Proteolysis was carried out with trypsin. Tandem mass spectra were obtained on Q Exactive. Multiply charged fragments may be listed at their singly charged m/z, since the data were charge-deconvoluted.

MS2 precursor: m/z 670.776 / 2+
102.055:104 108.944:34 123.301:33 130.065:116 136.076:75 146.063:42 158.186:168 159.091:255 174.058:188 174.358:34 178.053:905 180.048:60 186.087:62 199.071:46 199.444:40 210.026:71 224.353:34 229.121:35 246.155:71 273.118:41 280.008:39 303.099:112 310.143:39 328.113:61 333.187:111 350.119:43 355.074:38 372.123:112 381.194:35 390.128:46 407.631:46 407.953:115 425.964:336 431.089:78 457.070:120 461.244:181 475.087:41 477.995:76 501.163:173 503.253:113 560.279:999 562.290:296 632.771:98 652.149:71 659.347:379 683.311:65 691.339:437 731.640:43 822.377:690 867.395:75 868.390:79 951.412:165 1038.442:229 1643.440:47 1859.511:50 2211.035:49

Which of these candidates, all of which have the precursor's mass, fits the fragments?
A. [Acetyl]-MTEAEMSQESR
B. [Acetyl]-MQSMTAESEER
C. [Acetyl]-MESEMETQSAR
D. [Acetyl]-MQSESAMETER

The peptide is [Acetyl]-MESEMETQSAR (C). b and y ions that find a matching peak: 1 for A, 1 for B, 11 for C and 1 for D.

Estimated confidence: 99%
Ion assignments: 822.38 y7, 691.34 y6, 562.29 y5, 1038.44 y9, 174.06 b1, 461.24 y4, 501.16 b4-H2O, 951.41 y8, 303.10 b2, 372.12 b3-H2O, 333.19 y3, 102.06 E immonium, 246.16 y2, 390.13 b3, 146.06 a1